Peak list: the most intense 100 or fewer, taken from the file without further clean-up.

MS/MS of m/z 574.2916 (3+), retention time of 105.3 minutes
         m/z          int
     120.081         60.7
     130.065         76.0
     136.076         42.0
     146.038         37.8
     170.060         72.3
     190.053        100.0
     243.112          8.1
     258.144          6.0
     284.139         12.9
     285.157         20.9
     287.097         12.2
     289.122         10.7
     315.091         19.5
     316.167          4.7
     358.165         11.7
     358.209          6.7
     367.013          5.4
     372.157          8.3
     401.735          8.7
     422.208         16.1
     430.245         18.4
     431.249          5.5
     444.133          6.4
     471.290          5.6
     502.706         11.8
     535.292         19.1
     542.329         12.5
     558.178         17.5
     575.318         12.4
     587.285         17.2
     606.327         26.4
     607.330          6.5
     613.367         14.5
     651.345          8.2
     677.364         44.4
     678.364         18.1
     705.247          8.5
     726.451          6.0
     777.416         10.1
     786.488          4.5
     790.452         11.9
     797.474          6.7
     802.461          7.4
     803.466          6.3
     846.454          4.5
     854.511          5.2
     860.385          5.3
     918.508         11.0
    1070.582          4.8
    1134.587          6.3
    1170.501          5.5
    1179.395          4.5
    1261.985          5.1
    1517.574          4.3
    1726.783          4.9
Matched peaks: b1 at 190.053, y2-NH3 at 258.144, int(VGQ) at 285.157, b2 at 289.122, y3-CH4SO at 358.209, y3 at 422.208, y4-CH4SO at 471.290, y4 at 535.292, y5-CH4SO at 542.329, b5 at 587.285, y5 at 606.327, y5 iso1 at 607.330, y6-CH4SO at 613.367, y6 at 677.364, y6 iso1 at 678.364, y7-CH4SO at 726.451, y7 at 790.452, y9-CH4SO at 854.511, b8 at 860.385, y9 at 918.508, y11-CH4SO at 1070.582, y11 at 1134.587
Potential peptides:
1) [Acetyl]-M[Oxidation]VGQLSEGAIAAIM[Oxidation]QK [firm]
Precursor mass error: -0.3 ppm; Protein match: Replication protein A 70 kDa DNA-binding subunit (RPA1, P27694); Location: 1-16; Taxon: Homo sapiens; Precursor neutral mass: 1719.853 Da; Residues whose order the peaks leave open: G3-L5, S6-E7, M14-K16

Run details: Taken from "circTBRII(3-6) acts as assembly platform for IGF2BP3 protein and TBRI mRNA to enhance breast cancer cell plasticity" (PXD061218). Organism of origin: Homo sapiens. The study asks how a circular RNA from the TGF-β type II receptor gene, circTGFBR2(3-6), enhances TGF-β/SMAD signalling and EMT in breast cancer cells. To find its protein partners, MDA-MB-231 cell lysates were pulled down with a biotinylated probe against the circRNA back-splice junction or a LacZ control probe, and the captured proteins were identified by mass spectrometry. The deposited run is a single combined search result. Digested with trypsin. MS/MS on Orbitrap Exploris 480, fragmentation by HCD.